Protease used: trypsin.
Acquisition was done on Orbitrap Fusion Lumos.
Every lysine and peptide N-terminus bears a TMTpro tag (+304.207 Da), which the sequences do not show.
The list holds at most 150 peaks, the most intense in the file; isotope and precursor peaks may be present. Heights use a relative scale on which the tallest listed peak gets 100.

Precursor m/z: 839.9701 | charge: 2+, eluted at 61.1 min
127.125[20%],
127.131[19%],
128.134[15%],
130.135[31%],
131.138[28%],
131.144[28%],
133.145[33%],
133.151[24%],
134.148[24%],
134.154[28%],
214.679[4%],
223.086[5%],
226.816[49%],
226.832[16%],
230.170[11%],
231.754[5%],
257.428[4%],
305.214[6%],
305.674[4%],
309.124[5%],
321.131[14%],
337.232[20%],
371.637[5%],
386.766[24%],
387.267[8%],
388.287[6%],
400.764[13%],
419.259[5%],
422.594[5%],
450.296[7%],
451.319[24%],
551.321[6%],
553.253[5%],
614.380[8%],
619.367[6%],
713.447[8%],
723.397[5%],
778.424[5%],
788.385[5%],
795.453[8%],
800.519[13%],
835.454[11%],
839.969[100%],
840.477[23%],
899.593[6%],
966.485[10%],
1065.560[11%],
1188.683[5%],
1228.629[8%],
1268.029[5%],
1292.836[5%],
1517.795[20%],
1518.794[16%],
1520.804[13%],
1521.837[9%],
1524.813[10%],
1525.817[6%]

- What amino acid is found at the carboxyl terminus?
  Lysine (K).

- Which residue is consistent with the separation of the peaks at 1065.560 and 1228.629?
  A difference of 163.069 is observed; it matches tyrosine (Y), residue mass 163.063.

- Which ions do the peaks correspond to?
  451.32 -> y1 +K | 614.38 -> y2 +Y | 713.45 -> y3 +V | 419.26 -> b1 +N | 619.37 -> b3 +TV | 835.45 -> b5 +SQ(+0.98) | 966.49 -> b6 +M | 1065.56 -> b7 +V | 1228.63 -> b8 +Y | 839.97 -> precursor^2+ | 305.21 -> intact tag | 127.13 -> reporter ion | 127.13 -> reporter ion | 128.13 -> reporter ion | 130.14 -> reporter ion | 131.14 -> reporter ion | 131.14 -> reporter ion | 133.15 -> reporter ion | 133.15 -> reporter ion | 134.15 -> reporter ion | 134.15 -> reporter ion | 840.48 -> precursor^2+ 13C

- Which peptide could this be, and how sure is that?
  NTVSQ(+0.98)MVYK [good, 95%]

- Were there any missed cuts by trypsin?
  None were missed.